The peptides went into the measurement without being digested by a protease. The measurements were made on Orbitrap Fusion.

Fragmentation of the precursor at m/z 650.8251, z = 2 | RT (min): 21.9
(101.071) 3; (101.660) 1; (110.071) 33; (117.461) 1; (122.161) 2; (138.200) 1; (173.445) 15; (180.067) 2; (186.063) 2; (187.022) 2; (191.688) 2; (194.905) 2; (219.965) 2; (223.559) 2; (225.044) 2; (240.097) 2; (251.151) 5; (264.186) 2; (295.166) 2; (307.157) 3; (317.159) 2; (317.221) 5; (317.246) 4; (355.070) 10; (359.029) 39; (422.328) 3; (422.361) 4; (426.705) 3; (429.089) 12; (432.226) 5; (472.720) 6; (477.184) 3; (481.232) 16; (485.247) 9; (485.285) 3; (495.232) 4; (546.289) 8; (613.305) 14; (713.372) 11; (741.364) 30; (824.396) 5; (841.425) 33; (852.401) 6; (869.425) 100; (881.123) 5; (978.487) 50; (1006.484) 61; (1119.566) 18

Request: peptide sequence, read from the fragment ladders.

The neutral mass calculated from the precursor m/z 650.8251 and charge 2+ is 1299.636 Da.

b ladder, starting at 1.007 for a proton, read from the N-terminus:
b(n) 485.247: +484.240 = a stretch of undetermined residues
b(n) 613.305: +128.058 = Q
b(n) 741.364: +128.059 = Q
b(n) 869.425: +128.061 = Q
b(n) 1006.484: +137.059 = H
b(n) 1119.566: +113.082 = L/I
The gap from the last b ion to the whole peptide (MH+, less water) is 163.07, which corresponds to Y

That gives (484.240 Da)QQQHLY; these steps do not settle the rest. Any L could be I.

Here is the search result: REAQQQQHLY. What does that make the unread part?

The gap of 484.240 is REAQ, calculated 484.239.
The peptide's calculated mass is 1299.632 Da.

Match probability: 0.99
Assigned peaks:
ion	m/z
y2	295.166
y3	432.226
b4	485.247
b5	613.305
b5²⁺	307.157
b6	741.364
b7	869.425
b8	1006.484
b9	1119.566
b7-NH3	852.401
b7-NH3²⁺	426.705
b8-NH3²⁺	495.232
a6	713.372
a7	841.425
a8	978.487
HL internal	251.151
immonium Q	101.071
immonium H	110.071